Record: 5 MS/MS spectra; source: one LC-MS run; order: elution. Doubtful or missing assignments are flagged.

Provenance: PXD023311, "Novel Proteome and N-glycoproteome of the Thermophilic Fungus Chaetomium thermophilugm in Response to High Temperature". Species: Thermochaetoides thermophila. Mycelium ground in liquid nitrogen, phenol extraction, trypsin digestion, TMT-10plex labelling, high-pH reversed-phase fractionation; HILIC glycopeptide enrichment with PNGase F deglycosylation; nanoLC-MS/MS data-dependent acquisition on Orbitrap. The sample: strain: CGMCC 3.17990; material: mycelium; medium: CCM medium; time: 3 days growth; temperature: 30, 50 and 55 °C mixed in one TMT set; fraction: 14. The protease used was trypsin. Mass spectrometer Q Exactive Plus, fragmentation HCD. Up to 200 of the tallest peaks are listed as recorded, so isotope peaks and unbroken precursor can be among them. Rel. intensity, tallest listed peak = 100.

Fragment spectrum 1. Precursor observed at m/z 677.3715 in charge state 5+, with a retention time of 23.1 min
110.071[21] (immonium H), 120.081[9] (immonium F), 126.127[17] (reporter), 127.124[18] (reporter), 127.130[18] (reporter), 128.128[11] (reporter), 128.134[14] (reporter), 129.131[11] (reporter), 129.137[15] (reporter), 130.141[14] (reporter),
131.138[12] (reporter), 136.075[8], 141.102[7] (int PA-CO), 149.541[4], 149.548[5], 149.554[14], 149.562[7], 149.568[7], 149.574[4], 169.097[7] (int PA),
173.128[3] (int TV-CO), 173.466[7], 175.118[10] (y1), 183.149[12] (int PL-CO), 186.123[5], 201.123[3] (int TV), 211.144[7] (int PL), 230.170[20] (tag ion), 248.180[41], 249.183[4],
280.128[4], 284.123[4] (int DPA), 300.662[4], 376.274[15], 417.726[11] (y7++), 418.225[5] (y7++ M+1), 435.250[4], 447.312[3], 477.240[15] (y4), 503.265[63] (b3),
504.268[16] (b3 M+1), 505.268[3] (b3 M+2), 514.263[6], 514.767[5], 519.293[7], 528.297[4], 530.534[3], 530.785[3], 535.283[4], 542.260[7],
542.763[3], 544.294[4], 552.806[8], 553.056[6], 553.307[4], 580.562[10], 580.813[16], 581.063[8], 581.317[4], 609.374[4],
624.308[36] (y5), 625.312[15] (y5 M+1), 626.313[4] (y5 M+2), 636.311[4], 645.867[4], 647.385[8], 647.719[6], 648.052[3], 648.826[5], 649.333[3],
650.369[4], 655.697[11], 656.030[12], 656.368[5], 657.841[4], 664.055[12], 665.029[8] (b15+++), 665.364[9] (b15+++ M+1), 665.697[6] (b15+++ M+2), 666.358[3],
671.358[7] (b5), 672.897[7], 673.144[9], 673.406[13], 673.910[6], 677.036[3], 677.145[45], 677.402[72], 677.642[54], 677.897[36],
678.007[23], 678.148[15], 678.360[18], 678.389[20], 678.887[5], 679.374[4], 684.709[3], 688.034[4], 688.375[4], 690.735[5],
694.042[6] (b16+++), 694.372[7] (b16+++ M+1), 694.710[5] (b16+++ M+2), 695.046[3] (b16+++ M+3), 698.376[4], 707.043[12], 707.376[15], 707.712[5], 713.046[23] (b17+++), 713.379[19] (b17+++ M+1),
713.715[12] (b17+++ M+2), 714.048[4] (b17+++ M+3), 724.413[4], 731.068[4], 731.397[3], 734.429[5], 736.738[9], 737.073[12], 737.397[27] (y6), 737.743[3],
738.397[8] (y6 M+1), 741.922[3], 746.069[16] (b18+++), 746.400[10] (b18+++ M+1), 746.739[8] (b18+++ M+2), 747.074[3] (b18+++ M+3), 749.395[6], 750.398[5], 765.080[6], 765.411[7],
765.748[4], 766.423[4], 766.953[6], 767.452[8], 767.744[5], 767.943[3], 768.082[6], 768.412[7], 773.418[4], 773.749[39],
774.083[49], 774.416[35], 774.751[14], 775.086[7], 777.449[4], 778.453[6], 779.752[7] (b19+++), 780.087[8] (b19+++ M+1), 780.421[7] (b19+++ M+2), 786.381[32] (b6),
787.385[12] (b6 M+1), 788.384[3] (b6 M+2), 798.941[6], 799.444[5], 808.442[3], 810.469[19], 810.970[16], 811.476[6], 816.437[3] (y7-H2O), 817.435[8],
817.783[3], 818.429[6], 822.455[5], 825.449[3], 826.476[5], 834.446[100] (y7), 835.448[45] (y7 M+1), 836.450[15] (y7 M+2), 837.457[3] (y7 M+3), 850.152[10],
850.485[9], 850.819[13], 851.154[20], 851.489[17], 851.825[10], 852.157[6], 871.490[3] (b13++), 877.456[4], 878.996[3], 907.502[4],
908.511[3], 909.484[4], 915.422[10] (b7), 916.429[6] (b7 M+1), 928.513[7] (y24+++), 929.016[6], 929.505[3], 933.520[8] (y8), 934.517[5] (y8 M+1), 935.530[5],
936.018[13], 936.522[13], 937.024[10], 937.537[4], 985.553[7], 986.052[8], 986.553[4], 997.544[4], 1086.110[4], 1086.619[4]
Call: [TMT6plex]-GTDPADEK[TMT6plex]ITVVGGH[Carbamidomethyl]SGVTIVPLFSQSR
How sure: tentative, 45%
Observed mass: 3381.821 Da

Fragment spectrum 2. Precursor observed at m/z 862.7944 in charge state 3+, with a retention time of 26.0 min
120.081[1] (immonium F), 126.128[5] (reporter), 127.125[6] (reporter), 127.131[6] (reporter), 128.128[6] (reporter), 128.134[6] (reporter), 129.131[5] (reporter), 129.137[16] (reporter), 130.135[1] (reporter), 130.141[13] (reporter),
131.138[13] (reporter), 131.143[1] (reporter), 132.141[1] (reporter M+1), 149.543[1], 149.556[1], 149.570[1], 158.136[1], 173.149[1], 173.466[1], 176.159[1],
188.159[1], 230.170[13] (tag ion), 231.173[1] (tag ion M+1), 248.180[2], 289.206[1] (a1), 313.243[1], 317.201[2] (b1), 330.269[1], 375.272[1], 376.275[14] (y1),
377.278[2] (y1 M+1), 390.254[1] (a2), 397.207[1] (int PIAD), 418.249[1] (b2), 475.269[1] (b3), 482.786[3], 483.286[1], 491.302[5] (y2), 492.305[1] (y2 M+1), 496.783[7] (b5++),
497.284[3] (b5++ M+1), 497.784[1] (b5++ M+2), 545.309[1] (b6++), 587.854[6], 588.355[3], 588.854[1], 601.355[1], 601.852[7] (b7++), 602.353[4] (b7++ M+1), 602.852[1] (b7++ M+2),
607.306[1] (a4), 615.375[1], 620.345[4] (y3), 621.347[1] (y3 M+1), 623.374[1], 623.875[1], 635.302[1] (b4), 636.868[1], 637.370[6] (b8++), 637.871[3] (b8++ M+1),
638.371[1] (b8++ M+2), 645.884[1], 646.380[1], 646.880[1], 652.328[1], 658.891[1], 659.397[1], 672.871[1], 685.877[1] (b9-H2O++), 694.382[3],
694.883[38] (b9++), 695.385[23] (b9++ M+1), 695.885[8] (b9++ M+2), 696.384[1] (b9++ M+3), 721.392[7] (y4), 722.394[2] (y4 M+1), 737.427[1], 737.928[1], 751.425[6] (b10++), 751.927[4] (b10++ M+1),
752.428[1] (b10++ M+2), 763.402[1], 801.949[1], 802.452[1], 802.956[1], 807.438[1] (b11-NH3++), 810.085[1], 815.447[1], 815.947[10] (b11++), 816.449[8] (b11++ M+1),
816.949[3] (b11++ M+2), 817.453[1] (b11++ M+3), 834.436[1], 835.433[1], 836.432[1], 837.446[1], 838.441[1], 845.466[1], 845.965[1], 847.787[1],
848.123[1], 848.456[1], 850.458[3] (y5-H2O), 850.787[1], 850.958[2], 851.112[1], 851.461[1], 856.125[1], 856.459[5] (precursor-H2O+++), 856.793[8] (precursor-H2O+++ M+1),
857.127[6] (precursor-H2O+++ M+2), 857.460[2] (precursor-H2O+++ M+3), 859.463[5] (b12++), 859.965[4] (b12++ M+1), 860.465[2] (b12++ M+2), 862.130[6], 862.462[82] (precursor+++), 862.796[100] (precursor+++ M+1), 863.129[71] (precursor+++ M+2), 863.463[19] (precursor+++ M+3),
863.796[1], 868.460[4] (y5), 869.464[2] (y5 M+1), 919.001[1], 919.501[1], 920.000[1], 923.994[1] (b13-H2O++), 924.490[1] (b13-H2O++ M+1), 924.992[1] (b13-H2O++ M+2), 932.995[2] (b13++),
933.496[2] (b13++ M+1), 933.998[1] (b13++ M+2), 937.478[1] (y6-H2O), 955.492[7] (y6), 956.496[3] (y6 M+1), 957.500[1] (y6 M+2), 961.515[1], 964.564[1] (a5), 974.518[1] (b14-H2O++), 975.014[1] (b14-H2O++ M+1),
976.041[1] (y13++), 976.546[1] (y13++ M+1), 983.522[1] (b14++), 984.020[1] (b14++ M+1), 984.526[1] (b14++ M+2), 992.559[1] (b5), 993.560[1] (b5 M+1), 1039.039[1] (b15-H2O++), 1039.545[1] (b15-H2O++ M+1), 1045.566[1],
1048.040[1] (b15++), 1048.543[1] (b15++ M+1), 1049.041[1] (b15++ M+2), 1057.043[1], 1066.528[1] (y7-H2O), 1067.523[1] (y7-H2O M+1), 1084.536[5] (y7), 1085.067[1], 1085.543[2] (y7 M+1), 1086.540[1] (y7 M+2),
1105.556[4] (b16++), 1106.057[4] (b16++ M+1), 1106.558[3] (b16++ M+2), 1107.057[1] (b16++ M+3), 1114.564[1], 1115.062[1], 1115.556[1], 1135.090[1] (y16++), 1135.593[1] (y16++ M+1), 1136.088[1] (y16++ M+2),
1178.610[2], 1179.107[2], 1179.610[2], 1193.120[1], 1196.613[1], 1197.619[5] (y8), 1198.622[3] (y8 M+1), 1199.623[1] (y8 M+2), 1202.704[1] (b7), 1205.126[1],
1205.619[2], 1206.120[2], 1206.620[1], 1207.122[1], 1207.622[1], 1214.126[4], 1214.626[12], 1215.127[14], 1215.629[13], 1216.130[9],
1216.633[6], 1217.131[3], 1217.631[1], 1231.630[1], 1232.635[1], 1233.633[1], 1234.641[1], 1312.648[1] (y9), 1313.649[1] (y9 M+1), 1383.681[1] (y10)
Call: [TMT6plex]-STGC[Carbamidomethyl]K[TMT6plex]PIADIESFTEDK[TMT6plex] via the M+1 peak
How sure: firm, 99%
Molecular formula: C104[13C]12H188N23[15N]3O37S
Monoisotopic mass: 2584.3663 Da
Protein's organism: Chaetomium thermophilum
Observed mass: 2585.361 Da (M+1 peak)
Order taken from the database: none

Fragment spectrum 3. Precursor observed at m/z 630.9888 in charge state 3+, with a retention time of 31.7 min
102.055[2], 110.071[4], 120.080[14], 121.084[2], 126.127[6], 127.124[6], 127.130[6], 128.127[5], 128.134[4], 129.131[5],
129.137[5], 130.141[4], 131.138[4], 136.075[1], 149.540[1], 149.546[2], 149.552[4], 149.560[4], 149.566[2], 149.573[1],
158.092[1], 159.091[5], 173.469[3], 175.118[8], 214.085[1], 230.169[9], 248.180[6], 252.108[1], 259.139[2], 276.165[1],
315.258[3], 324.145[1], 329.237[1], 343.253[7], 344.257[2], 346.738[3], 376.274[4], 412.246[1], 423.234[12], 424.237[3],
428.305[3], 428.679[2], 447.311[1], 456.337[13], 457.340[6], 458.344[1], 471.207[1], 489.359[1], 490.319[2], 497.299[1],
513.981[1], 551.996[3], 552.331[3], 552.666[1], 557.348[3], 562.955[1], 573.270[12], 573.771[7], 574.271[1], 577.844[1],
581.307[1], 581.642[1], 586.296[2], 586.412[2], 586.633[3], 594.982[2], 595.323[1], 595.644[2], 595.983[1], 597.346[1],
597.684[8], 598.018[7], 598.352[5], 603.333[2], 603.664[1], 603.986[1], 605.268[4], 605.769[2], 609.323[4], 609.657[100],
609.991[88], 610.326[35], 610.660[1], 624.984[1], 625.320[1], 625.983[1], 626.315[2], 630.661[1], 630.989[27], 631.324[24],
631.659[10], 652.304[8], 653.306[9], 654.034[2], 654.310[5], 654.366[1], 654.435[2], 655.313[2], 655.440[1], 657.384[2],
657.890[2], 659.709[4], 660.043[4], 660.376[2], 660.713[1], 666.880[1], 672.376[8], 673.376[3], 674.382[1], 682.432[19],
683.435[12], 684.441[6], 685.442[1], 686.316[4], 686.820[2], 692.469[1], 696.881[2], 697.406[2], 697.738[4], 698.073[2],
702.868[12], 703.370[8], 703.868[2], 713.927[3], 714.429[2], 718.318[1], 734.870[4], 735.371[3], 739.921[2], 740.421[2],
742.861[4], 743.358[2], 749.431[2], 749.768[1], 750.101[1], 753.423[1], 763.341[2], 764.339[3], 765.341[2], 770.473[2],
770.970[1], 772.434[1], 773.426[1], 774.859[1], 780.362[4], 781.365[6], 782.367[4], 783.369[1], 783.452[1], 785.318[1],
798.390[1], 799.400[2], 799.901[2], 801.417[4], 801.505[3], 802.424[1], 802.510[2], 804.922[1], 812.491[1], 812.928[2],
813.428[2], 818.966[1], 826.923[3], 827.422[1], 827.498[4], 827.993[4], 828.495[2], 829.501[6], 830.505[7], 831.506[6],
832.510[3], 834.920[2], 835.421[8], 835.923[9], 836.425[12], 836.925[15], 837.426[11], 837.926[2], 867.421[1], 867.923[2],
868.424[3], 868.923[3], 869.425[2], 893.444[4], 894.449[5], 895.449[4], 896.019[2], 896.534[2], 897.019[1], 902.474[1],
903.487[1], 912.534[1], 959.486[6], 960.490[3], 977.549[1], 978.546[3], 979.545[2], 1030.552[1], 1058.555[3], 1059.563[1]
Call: unknown
Observed mass: 1889.945 Da

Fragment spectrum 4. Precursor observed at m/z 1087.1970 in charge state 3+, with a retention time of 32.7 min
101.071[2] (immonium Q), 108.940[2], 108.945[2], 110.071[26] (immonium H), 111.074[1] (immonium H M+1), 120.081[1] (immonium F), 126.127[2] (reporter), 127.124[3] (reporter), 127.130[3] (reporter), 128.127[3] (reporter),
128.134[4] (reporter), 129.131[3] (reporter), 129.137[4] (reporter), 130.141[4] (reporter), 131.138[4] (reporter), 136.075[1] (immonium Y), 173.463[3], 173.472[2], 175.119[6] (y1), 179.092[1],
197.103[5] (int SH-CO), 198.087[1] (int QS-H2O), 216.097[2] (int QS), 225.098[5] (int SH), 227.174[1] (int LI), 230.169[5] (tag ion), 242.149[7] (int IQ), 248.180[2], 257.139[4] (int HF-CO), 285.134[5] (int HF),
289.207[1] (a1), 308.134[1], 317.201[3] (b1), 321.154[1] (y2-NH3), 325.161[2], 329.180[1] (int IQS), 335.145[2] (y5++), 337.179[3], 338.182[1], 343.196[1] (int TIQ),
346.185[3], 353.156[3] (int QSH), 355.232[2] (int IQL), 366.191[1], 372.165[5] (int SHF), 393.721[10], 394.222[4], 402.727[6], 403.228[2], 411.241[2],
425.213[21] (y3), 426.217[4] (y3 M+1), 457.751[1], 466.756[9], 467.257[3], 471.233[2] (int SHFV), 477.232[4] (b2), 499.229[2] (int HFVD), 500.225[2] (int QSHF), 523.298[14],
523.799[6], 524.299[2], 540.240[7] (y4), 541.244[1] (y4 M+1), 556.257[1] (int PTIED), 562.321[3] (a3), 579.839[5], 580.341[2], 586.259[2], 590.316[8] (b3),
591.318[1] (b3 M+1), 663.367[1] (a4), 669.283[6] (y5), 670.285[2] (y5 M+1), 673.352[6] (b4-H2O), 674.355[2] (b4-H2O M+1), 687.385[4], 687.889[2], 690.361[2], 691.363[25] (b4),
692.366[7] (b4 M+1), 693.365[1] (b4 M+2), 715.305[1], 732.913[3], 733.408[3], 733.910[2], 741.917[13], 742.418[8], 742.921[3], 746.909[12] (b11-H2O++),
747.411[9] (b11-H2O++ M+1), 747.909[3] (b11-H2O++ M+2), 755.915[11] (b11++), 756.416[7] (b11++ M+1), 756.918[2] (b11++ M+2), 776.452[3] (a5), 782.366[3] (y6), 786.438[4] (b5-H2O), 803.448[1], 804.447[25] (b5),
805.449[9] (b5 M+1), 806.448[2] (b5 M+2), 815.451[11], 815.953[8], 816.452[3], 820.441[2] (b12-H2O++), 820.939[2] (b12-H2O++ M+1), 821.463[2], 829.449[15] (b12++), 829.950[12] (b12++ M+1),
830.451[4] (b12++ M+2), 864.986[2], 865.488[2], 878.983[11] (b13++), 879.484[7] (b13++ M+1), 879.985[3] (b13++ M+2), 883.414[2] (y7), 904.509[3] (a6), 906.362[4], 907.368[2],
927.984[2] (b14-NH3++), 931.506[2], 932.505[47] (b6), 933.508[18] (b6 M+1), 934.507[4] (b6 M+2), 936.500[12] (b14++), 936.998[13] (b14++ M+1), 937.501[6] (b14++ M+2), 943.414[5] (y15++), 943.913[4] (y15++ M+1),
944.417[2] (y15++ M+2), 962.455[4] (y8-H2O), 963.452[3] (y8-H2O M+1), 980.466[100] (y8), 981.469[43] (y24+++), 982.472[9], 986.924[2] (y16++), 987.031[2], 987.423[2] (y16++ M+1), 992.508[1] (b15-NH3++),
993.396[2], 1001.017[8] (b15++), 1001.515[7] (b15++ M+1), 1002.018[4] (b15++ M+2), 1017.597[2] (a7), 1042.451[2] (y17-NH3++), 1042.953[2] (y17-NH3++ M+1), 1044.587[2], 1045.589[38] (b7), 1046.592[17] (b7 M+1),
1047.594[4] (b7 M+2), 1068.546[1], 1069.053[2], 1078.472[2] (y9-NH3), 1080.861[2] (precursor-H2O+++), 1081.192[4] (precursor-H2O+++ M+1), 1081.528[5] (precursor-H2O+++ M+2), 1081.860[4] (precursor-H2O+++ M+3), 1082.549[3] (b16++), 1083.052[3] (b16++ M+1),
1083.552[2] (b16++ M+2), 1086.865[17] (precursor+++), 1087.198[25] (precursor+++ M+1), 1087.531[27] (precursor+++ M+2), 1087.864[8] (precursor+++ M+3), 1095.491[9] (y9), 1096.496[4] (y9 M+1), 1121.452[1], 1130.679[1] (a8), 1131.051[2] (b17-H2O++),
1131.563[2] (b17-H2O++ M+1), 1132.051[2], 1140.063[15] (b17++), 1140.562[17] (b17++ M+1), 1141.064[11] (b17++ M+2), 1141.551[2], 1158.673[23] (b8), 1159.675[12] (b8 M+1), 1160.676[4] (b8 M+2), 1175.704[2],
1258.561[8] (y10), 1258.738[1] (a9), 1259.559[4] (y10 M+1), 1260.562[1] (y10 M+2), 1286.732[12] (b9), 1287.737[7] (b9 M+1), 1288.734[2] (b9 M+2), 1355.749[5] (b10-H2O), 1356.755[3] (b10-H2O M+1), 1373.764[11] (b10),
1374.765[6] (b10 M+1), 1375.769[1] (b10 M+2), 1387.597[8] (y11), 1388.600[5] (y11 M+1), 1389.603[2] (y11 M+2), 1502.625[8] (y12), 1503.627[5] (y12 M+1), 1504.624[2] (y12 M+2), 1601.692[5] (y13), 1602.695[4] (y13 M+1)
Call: [TMT6plex]-SC[Carbamidomethyl]LTIQLIQSHFVDEYDPTIEDSYR via the M+1 peak
How sure: firm, 99%
Molecular formula: C141[13C]4H221N34[15N]O48S
Monoisotopic mass: 3257.5753 Da
Protein's organism: Chaetomium thermophilum
Observed mass: 3258.569 Da (M+1 peak)
Order taken from the database: S23-Y24

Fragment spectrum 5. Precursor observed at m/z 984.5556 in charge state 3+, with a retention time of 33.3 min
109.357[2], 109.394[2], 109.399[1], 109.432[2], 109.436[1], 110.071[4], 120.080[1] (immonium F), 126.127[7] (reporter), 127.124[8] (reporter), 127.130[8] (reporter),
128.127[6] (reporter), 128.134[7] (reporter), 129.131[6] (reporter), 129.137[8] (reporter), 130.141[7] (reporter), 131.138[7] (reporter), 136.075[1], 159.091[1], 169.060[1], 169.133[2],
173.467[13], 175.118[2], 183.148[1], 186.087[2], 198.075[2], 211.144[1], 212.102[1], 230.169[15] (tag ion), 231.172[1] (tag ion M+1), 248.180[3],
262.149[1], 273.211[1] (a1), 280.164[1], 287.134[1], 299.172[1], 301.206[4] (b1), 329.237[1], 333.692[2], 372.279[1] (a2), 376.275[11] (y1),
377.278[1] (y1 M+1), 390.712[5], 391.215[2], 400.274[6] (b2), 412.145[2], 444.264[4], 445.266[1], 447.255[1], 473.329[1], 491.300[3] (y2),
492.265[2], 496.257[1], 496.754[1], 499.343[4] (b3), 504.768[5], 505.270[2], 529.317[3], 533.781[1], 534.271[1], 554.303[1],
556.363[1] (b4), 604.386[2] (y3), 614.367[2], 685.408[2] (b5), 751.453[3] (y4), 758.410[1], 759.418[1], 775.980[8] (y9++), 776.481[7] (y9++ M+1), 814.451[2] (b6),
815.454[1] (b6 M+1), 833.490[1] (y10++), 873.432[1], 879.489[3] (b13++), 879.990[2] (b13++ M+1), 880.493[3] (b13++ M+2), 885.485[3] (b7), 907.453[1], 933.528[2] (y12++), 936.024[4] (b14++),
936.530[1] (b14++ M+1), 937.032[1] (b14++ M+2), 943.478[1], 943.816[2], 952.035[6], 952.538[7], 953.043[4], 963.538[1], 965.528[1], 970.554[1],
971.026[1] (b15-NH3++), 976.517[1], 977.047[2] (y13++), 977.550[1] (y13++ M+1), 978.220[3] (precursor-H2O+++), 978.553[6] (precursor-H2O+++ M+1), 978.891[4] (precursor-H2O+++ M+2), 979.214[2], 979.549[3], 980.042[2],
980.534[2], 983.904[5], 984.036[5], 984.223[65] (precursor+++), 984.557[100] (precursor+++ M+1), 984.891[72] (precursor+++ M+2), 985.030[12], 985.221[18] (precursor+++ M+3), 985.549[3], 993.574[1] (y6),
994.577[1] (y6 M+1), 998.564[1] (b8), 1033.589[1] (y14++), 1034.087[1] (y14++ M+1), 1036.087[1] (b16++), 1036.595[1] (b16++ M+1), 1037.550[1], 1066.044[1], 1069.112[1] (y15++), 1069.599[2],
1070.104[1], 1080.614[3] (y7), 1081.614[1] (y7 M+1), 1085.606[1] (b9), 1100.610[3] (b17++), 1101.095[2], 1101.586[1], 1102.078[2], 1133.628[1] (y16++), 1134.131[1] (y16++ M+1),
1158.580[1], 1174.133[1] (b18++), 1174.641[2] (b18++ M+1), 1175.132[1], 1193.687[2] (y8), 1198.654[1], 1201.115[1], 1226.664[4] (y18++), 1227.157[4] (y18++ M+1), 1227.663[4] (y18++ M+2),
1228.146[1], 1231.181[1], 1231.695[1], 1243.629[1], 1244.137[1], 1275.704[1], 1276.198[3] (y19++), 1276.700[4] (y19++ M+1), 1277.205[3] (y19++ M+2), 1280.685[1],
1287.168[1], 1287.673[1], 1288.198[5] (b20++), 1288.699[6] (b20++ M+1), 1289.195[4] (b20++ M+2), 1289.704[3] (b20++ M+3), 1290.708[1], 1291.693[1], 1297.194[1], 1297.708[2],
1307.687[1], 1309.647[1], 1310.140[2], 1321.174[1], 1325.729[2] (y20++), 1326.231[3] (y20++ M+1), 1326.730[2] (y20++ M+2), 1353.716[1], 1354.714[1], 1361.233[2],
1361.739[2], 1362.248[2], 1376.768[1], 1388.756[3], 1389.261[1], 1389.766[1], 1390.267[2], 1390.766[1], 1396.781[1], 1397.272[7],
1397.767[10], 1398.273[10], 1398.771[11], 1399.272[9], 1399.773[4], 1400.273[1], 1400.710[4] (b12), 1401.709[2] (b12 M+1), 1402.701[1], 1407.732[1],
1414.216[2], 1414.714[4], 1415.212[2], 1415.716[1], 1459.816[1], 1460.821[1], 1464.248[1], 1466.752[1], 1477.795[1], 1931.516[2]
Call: [TMT6plex]-AVVGEEALSAEDK[TMT6plex]LSLEFLDK[TMT6plex] via the M+1 peak
How sure: firm, 99%
Molecular formula: C124[13C]12H223N26[15N]3O42
Monoisotopic mass: 2949.6519 Da
Protein's organism: Chaetomium thermophilum
Observed mass: 2950.645 Da (M+1 peak)
Order taken from the database: A10-E11